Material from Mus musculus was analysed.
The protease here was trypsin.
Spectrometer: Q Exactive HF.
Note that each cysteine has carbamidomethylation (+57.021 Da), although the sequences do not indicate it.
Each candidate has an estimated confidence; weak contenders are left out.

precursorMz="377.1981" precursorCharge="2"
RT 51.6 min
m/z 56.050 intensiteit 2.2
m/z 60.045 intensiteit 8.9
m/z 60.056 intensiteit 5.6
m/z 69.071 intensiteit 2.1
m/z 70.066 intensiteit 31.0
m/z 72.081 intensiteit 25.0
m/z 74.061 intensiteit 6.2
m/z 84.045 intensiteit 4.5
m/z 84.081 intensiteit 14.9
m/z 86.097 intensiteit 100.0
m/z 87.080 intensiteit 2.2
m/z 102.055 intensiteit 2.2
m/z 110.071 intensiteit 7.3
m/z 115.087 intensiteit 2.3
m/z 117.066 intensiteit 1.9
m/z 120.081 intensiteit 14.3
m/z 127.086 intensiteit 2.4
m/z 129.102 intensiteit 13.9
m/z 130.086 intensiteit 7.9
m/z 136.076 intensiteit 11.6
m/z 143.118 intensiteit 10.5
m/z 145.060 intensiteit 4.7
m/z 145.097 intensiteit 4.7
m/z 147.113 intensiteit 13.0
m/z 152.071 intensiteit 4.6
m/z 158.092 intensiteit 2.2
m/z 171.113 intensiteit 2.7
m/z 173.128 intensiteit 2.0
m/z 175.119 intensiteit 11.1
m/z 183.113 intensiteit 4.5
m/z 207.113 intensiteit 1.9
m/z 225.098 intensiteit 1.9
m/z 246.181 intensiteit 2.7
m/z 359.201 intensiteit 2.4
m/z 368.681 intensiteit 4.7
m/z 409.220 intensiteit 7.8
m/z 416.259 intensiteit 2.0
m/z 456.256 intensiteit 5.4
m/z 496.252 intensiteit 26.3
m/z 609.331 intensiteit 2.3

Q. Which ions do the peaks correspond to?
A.
y(1): 175.119
y(3): 409.220
y(4): 496.252
y(5): 609.331
b(2): 145.060
y(1)-NH3: 158.092
a(1): 60.045
a(2): 117.066
parent-NH3++: 368.681
internal GL-CO: 143.118
internal GL: 171.113
Imm-L/I: 86.097
Imm-F: 120.081

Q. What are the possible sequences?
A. SGLSFSR (very high, 98%)